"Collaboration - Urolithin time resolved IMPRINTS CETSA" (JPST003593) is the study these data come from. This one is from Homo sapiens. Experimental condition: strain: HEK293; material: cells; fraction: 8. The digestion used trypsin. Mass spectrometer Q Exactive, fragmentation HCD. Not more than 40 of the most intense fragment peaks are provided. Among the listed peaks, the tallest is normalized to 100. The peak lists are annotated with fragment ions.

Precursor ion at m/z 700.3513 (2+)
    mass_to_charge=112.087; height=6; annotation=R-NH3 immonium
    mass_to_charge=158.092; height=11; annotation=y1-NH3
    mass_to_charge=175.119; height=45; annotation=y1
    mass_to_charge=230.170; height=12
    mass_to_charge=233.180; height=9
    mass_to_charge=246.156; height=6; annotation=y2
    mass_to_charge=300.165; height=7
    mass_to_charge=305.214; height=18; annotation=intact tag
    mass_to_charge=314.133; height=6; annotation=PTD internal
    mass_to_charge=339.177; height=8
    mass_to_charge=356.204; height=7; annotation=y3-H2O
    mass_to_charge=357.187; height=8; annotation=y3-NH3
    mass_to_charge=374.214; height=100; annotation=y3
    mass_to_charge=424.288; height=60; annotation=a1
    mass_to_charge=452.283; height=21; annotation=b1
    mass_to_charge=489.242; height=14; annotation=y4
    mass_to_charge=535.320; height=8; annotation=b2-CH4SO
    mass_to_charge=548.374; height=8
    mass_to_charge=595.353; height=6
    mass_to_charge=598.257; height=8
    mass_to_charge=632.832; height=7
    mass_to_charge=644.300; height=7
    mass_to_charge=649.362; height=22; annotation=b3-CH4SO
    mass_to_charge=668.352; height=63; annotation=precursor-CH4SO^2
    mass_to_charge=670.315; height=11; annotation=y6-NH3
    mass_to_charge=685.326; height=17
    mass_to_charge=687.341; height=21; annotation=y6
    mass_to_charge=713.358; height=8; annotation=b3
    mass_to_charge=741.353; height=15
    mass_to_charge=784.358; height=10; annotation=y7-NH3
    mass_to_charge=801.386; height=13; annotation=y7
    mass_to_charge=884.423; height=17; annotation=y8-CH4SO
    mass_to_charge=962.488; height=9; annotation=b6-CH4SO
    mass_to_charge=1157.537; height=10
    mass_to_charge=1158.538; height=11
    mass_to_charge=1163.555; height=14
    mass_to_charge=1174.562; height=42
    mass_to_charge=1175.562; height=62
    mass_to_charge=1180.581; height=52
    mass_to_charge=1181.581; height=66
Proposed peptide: (+304.21)-FM(+15.99)NPTDQAR
Chance of being right: 0.99
Mods: a TMTpro tag on the N-terminus and oxidation on M2
Precursor error: -0.4 ppm
Share of listed intensity explained: 57%
Cleavages seen: 7 of 8
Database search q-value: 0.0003
Protein: WW domain-binding protein 11 (WBP11, Q9Y2W2)
Position in protein: 14-22
Species: Homo sapiens
Measured neutral mass: 1398.688 Da
Order taken from the database: P4-T5